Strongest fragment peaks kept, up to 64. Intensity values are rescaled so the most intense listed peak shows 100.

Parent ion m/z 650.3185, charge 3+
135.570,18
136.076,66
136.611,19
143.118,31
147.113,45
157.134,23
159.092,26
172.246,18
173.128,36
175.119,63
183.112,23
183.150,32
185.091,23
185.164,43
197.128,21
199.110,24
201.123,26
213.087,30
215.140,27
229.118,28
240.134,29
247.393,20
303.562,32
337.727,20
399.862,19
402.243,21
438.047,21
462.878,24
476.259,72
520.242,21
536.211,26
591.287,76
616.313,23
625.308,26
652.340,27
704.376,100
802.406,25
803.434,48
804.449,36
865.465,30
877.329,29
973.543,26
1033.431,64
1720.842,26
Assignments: 175.119 y1 | 197.128 b2-CH4SO | 476.259 y4 | 536.211 b4 | 591.287 y5 | 704.376 y6 | 803.434 y7 | 877.329 b7 | 973.543 y9 | 1033.431 b9
Shortlist:
- LM[+15.9949]QM[+15.9949]PDEVGIVIDGFPR (very likely, 90%)
Elemental formula: C85H137N21O27S2
Mass error: -5.0 ppm
Backbone bonds with an ion: 9 of 16
From protein: Adenylate kinase isoenzyme 5 (Ak5, A4IFD0)
Position in protein: 206-222
Protein's organism: Bos taurus
Neutral mass: 1947.934 Da

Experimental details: Species: Bos taurus. Recorded for this sample: strain: German Holstein; material: kidney cortex and medulla; medium: total mixed ration, 15% crude protein. Protease for the digest: trypsin. Spectra from Q Exactive HF.